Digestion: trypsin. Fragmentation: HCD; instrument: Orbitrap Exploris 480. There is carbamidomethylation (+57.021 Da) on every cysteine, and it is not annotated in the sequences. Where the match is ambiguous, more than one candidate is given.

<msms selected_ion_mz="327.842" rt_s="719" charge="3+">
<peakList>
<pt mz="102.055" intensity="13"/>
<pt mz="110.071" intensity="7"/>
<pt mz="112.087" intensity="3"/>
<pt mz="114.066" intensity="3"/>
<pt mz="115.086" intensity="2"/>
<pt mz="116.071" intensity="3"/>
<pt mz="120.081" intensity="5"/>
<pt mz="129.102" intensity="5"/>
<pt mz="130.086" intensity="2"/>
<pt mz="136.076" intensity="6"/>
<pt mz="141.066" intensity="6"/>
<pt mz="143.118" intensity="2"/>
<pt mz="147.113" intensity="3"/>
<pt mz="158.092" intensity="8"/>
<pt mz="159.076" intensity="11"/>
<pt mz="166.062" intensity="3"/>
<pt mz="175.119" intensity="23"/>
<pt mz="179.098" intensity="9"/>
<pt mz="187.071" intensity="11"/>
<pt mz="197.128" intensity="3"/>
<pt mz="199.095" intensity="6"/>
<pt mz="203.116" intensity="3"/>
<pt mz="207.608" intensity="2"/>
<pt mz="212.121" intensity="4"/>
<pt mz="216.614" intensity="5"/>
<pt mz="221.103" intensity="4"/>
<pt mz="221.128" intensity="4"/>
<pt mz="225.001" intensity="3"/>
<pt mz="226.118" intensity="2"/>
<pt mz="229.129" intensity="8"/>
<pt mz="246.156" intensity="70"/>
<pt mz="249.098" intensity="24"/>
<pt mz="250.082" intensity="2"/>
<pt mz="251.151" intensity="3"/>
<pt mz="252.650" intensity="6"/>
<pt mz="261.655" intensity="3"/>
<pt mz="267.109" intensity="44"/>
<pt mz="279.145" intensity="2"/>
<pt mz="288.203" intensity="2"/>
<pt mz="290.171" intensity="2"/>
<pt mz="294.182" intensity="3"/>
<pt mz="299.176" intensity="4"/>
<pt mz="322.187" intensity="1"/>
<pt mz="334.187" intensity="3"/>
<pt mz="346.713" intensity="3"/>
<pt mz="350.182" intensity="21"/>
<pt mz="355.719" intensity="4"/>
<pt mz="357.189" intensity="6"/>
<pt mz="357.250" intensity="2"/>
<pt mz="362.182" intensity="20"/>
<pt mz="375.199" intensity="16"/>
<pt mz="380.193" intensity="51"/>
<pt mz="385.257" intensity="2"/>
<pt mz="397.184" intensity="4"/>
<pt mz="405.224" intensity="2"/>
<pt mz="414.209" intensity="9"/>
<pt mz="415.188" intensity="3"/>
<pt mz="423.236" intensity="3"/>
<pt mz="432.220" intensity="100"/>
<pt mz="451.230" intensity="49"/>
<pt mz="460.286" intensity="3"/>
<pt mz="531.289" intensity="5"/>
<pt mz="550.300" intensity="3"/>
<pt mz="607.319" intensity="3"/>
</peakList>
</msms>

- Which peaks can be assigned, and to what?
  175.12,y(1) +R
246.16,y(2) +A
375.20,y(3) +E
432.22,y(4) +G
216.61,y(4)++
531.29,y(5) +V
267.11,b(2) +EH
380.19,b(3) +I
451.23,b(4) +A
226.12,b(4)++
550.30,b(5) +V
607.32,b(6) +G
158.09,y(1)-NH3
229.13,y(2)-NH3
357.19,y(3)-H2O
179.10,y(3)-H2O++
414.21,y(4)-H2O
207.61,y(4)-H2O++
249.10,b(2)-H2O
362.18,b(3)-H2O
102.06,a(1)
423.24,a(4)
159.08,internal GE-CO
187.07,internal GE
251.15,internal HI
322.19,internal HIA
110.07,imm(H)
112.09,imm(R-NH3)

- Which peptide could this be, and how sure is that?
  EHIAVGEAR
Confidence in the match: 99%

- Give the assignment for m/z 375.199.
  Peak m/z 375.199 -> y(3): the last 3 residues (EAR), charge 1+.

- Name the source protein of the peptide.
  Small ribosomal subunit protein uS2 (rpsB, A0A2A2UDX2, Streptomyces albidoflavus), residues 170 to 178 (other genes whose proteins hold it: 1).